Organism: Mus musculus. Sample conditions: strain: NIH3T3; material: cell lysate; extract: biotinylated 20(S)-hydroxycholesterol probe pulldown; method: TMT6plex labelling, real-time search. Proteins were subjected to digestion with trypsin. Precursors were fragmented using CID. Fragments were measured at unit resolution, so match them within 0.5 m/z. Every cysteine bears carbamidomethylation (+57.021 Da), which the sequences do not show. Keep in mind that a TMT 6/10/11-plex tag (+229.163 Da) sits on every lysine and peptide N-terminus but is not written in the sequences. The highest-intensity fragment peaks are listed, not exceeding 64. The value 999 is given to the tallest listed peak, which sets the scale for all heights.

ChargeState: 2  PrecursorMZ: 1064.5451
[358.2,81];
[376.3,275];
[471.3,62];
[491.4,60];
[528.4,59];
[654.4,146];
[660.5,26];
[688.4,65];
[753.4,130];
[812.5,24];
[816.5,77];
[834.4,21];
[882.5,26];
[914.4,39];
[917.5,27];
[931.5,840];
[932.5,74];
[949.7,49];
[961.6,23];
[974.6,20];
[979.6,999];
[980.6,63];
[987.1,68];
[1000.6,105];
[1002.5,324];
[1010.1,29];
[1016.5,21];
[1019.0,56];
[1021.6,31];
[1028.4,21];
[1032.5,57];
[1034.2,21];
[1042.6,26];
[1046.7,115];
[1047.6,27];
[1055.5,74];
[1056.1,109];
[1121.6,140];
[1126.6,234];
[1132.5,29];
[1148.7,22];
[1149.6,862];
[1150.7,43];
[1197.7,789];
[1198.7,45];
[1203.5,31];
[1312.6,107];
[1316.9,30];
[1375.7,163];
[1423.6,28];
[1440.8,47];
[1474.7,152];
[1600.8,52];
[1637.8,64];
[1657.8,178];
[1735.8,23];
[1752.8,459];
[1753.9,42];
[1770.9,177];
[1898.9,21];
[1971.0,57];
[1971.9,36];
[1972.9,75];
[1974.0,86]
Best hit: QLGCQDAFPEVYDK
Posterior probability: 0.99
PTMs: only the fixed ones; Calculated monoisotopic mass: 2127.0712 Da; Precursor mass error: +2.1 ppm; Matched intensity: 85%; Protein's organism: Mus musculus
Explained peaks:
m/z 979.6: y6
m/z 1149.6: b8
m/z 931.5: b6
m/z 1197.7: y8
m/z 1752.8: b13
m/z 1002.5: b7
m/z 376.3: y1
m/z 1126.6: y7
m/z 1657.8: y12
m/z 1770.9: y13
m/z 1375.7: b10
m/z 1474.7: b11
m/z 654.4: y3
m/z 1121.6: a8
m/z 753.4: y4
m/z 1312.6: y9
m/z 358.2: b1
m/z 816.5: b5
m/z 1055.5: precursor-H2O²⁺
m/z 932.5: b6 isotope
m/z 688.4: b4
m/z 1637.8: b12
m/z 980.6: y6 isotope
m/z 471.3: b2
m/z 491.4: y2
m/z 528.4: b3
m/z 1600.8: y11
m/z 1440.8: y10
m/z 1198.7: y8 isotope
m/z 1150.7: b8 isotope
m/z 914.4: b6-NH3
m/z 1132.5: b8-NH3
m/z 1423.6: y10-NH3
m/z 882.5: y5
m/z 660.5: a4
m/z 961.6: y6-H2O
m/z 1735.8: b13-NH3
m/z 974.6: a7